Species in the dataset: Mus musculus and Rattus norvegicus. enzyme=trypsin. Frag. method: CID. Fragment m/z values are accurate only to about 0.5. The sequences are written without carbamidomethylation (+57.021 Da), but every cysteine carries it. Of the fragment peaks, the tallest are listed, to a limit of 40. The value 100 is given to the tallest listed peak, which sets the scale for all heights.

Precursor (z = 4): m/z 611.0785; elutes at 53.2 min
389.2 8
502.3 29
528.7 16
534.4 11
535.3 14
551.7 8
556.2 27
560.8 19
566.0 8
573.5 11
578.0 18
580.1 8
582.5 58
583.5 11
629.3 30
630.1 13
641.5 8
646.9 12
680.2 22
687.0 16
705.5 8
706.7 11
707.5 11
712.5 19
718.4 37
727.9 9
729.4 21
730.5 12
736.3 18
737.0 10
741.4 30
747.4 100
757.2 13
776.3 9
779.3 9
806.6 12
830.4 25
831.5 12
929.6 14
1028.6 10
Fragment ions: 389.2 = y4; 502.3 = y5 +I; 830.4 = y8 +TQV; 929.6 = y9 +V; 1028.6 = y10 +V; 629.3 = y12^2 +TK; 687.0 = y13^2 +D; 718.4 = y20^3; 747.4 = y21^3 +S; 776.3 = y22^3 +S; 535.3 = b10^2; 757.2 = b14^2; 806.6 = b15^2 +V; 641.5 = b18-18^3; 729.4 = y7 or b7; 831.5 = y8 13C
Candidate sequences: {"DSSNTHSLKVDTKVVTQVINGAK": "high"}
Modifications: none; Chemical formula: C103H177N31O37; Theoretical neutral mass: 2440.2922 Da; Intensity explained: 49%; Backbone bonds with an ion: 10 of 22; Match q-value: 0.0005; Neutral mass: 2440.285 Da